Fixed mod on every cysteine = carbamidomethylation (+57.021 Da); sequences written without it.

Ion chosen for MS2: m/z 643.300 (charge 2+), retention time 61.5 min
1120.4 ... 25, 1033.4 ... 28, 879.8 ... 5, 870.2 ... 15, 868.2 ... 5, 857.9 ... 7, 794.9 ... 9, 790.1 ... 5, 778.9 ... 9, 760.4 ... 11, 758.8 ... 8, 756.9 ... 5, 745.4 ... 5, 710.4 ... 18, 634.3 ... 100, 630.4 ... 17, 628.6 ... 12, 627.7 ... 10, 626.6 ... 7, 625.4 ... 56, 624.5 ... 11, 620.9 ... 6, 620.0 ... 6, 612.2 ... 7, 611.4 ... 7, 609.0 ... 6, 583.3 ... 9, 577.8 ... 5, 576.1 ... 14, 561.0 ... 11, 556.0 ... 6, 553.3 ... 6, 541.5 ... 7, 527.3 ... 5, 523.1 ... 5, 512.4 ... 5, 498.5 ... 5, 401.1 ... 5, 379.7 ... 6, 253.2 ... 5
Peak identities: 253.2 [y(2)], 576.1 [y(4)], 790.1 [y(6)], 710.4 [b(6)], 870.2 [b(7)], 1033.4 [b(8)], 1120.4 [b(9)], 583.3 [a(5)], 634.3 [p-H2O++]
Candidate: VPLWDVCYSF (confidence 0.99)
Modifications: only the fixed ones
Calculated mass: 1284.5849 Da
Matched intensity: 45%
Bonds covered: 5 of 9

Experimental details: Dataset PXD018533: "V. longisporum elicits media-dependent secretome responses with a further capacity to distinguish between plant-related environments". Material from Verticillium longisporum was analysed. The study compares the secreted proteins (exoproteome) of the vascular plant pathogen Verticillium longisporum grown in different media, including non-plant media, pectin-rich simulated xylem medium and xylem sap extracted from Brassica napus. Pre-grown mycelium was shifted into each medium for four days, and supernatant proteins were analysed by gel-based label-free LC-MS/MS. Experimental condition: strain: Vl43; material: culture supernatant (exoproteome); medium: simulated xylem medium; time: 4 days in test medium after 4 days pre-culture. Protein digestion was performed with trypsin. Instrument and fragmentation method: LTQ Orbitrap Velos, CID. Fragment tolerance: 0.5 m/z.